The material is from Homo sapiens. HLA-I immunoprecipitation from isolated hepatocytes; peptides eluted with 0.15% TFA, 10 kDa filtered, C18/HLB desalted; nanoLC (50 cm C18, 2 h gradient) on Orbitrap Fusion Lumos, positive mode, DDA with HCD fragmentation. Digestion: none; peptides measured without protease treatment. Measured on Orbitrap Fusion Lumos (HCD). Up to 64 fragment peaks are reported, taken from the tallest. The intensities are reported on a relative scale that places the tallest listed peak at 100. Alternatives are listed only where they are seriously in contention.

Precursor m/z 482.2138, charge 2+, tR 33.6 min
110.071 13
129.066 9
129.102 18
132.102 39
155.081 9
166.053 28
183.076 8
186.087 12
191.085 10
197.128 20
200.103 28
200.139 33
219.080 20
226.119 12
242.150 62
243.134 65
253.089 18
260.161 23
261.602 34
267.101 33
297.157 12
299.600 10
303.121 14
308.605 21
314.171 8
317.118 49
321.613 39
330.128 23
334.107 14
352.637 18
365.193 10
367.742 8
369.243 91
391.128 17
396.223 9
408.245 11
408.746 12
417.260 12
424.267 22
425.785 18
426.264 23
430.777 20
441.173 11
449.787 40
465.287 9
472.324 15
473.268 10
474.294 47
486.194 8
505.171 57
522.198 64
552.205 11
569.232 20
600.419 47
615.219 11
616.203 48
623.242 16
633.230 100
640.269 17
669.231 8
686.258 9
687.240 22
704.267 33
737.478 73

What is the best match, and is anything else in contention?
M(ox)ADGNQAQL (confidence 99%)

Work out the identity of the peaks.
132.10: y1 | 260.16: y2 | 219.08: b2 | 334.11: b3 | 391.13: b4 | 505.17: b5 | 633.23: b6 | 704.27: b7 | 242.15: y2-H2O | 243.13: y2-NH3 | 314.17: y3-NH3 | 155.08: b2-CH4SO | 441.17: b5-CH4SO | 569.23: b6-CH4SO | 615.22: b6-H2O | 616.20: b6-NH3 | 640.27: b7-CH4SO | 686.26: b7-H2O | 687.24: b7-NH3 | 191.09: a2

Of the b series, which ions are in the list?
b2, b3, b4, b5, b6 and b7.

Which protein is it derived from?
Polypyrimidine tract-binding protein 1 (PTBP1, P26599), residues 407 to 415.

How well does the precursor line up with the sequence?
m/z calculated: 482.2136. Resulting error: +0.3 ppm.